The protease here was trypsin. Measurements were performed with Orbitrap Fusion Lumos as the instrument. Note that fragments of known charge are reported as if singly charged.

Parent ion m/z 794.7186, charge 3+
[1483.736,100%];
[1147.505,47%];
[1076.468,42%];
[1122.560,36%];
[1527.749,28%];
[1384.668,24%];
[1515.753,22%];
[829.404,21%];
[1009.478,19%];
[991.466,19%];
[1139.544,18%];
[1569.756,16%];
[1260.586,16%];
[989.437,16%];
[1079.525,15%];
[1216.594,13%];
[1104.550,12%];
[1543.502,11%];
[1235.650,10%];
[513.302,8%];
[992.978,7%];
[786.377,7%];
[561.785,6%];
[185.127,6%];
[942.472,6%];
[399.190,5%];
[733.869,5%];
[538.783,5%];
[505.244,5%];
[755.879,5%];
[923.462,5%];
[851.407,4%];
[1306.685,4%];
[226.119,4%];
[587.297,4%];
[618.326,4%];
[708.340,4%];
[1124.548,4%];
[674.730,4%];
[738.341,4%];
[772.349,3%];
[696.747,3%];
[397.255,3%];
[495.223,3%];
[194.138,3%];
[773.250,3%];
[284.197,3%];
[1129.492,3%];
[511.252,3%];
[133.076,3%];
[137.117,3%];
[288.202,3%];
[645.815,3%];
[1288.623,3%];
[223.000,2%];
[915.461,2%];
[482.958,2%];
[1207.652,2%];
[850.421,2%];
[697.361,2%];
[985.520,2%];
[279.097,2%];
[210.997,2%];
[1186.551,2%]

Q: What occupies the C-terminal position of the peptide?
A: That is arginine (R).

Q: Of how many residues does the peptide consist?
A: It contains 21 residues.

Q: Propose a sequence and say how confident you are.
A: MVR(+10.01)PNQDGTLIASC(+57.02)SNDQTVR(+10.01) - high

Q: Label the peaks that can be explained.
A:
185.127 → y1
284.197 → y2
513.302 → y4
829.404 → y7
989.437 → y8
495.223 → y8++
1076.468 → y9
1147.505 → y10
1260.586 → y11
851.407 → b7
1009.478 → b9
505.244 → b9++
1122.560 → b10
561.785 → b10++
1235.650 → b11
618.326 → b11++
1306.685 → b12
697.361 → b13++
1129.492 → y10-H2O
991.466 → b9-H2O
1104.550 → b10-H2O
1207.652 → a11

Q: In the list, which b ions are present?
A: b7, b9, b10, b11, b12 and b13.

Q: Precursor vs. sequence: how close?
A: The error is +0.4 ppm relative to the theoretical m/z of 794.7183.

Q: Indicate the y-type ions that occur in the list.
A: y1, y2, y4, y7, y8, y9, y10 and y11.

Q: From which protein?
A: Platelet-activating factor acetylhydrolase IB subunit beta (PAFAH1B1, P43034), residues 239 to 259.